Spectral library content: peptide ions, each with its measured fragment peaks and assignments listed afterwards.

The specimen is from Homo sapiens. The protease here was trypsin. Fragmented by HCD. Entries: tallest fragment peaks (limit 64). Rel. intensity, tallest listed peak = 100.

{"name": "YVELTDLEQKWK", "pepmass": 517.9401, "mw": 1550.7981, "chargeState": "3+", "mz_values": [102.055, 110.071, 119.049, 120.081, 129.102, 130.065, 130.086, 136.075, 147.058, 147.113, 159.091, 167.055, 190.122, 193.097, 197.128, 199.180, 201.123, 215.139, 217.081, 221.091, 225.123, 227.175, 229.118, 235.144, 239.149, 240.134, 243.133, 257.160, 263.139, 299.061, 326.171, 330.165, 333.192, 358.161, 392.181, 416.239, 423.184, 441.198, 459.209, 461.287, 473.754, 481.283, 524.278, 533.304, 554.279, 571.333, 572.302, 580.817, 589.351, 607.286, 627.330, 636.335, 645.339, 683.331, 694.872, 696.368, 718.389, 720.367, 809.451, 831.471, 901.435, 946.498, 1047.547, 1160.620], "intensity_values": [6, 3, 4, 7, 13, 6, 6, 100, 2, 11, 3, 2, 3, 5, 5, 12, 7, 24, 4, 3, 4, 9, 10, 63, 2, 3, 7, 3, 9, 6, 3, 4, 12, 2, 3, 4, 3, 5, 2, 5, 3, 2, 10, 3, 2, 2, 4, 6, 5, 2, 2, 8, 7, 2, 3, 4, 9, 2, 6, 8, 2, 10, 15, 3], "ion": ["imm(E)", "", "", "", "y1-H2O", "", "y1-NH3", "imm(Y)", "", "y1", "imm(W)", "", "", "", "int(LT-H2O)", "", "int(VE-CO)", "int(LT)", "int(TD)", "", "int(EL-H2O)", "", "int(VE)", "a2", "", "", "int(EL)", "int(QK)", "b2", "", "", "int(LTD)", "y2", "int(DLE)", "b3", "y6++", "", "", "int(ELTD)", "y3", "y7++", "", "y8++", "", "", "y4-H2O", "y9-NH3++", "y9++", "", "", "", "y10-H2O++", "y10++", "", "y11++", "", "y5", "", "", "y6", "", "y7", "y8", "y9"]}
How sure: 0.99